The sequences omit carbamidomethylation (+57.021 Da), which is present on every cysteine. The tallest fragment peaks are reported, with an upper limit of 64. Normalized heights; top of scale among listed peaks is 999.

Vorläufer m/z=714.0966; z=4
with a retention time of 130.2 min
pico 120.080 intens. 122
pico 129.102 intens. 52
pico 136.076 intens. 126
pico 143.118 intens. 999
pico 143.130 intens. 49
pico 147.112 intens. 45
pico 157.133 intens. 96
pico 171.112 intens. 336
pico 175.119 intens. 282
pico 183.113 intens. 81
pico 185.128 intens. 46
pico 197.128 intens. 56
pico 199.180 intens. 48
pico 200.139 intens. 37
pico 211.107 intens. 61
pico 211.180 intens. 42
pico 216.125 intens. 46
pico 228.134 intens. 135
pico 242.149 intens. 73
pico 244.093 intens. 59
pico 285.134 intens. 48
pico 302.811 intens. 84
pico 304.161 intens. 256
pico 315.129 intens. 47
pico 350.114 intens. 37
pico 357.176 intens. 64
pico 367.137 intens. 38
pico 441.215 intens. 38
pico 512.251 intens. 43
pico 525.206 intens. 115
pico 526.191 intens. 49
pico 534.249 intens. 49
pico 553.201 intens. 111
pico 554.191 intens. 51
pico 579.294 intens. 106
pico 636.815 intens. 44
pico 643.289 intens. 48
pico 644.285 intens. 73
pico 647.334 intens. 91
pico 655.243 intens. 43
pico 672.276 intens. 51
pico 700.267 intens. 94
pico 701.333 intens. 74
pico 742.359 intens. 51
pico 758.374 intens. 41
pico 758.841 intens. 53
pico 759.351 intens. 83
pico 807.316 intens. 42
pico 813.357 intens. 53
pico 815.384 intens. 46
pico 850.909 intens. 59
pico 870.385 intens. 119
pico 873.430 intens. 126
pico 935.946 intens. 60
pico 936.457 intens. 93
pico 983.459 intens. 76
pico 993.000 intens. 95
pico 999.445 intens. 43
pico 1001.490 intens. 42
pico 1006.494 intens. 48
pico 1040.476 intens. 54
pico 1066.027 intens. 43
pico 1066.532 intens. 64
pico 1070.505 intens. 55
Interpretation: GLADDNHFIGLAIDEDRQPELTEER
Estimated confidence: high, 99%
Calculated mass: 2852.3577 Da; Precursor mass error: -0.1 ppm; Matched intensity: 62%; From protein: Flavodoxin (fldA, B4EV75); Location: 132-156; Observed mass: 2852.357 Da; Residues the ladder does not order: G1-L2, D5-H7, P19-E20, T22-E23
Peaks accounted for:
pico 120.080 intens. 122 immonium F
pico 129.102 intens. 52 ?
pico 136.076 intens. 126 ?
pico 143.118 intens. 999 a2
pico 143.130 intens. 49 ?
pico 147.112 intens. 45 ?
pico 157.133 intens. 96 int(LA-CO)
pico 171.112 intens. 336 b2
pico 175.119 intens. 282 y1
pico 183.113 intens. 81 ?
pico 185.128 intens. 46 int(LA)
pico 197.128 intens. 56 ?
pico 199.180 intens. 48 ?
pico 200.139 intens. 37 ?
pico 211.107 intens. 61 ?
pico 211.180 intens. 42 ?
pico 216.125 intens. 46 ?
pico 228.134 intens. 135 ?
pico 242.149 intens. 73 b3
pico 244.093 intens. 59 ?
pico 285.134 intens. 48 int(HF)
pico 302.811 intens. 84 ?
pico 304.161 intens. 256 y2
pico 315.129 intens. 47 ?
pico 350.114 intens. 37 ?
pico 357.176 intens. 64 b4
pico 367.137 intens. 38 int(DNH)
pico 441.215 intens. 38 ?
pico 512.251 intens. 43 ?
pico 525.206 intens. 115 ?
pico 526.191 intens. 49 ?
pico 534.249 intens. 49 y4
pico 553.201 intens. 111 ?
pico 554.191 intens. 51 ?
pico 579.294 intens. 106 y9++
pico 636.815 intens. 44 y10++
pico 643.289 intens. 48 ?
pico 644.285 intens. 73 ?
pico 647.334 intens. 91 y5
pico 655.243 intens. 43 ?
pico 672.276 intens. 51 ?
pico 700.267 intens. 94 ?
pico 701.333 intens. 74 y11++
pico 742.359 intens. 51 ?
pico 758.374 intens. 41 y6-H2O
pico 758.841 intens. 53 y12++
pico 759.351 intens. 83 y6-NH3
pico 807.316 intens. 42 ?
pico 813.357 intens. 53 ?
pico 815.384 intens. 46 y13++
pico 850.909 intens. 59 y14++
pico 870.385 intens. 119 b8
pico 873.430 intens. 126 y7
pico 935.946 intens. 60 y16++
pico 936.457 intens. 93 ?
pico 983.459 intens. 76 b9
pico 993.000 intens. 95 ?
pico 999.445 intens. 43 ?
pico 1001.490 intens. 42 y8
pico 1006.494 intens. 48 ?
pico 1040.476 intens. 54 b10
pico 1066.027 intens. 43 y18++
pico 1066.532 intens. 64 y18++ 13C
pico 1070.505 intens. 55 ?
Likely interfering peptide: LNEAEQVMAM(ox)FK [z=2] - 147.112 y1, 228.134 b2, 441.215 y3, 512.251 y4, 643.289 y5, 742.359 y6, 1070.505 y9

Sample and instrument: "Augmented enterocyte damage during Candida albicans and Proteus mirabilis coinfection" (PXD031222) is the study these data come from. Organisms in this study: Candida albicans and Proteus mirabilis HI4320. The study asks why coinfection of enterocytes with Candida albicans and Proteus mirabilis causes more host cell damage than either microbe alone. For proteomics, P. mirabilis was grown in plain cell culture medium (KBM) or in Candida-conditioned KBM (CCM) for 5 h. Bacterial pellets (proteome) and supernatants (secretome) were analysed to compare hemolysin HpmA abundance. Recorded for this sample: strain: HI4320; medium: KBM cell culture medium; treatment: none (unconditioned medium); time: 5 h. Peptides were produced with trypsin as the protease. Note that the instrument was Q Exactive HF.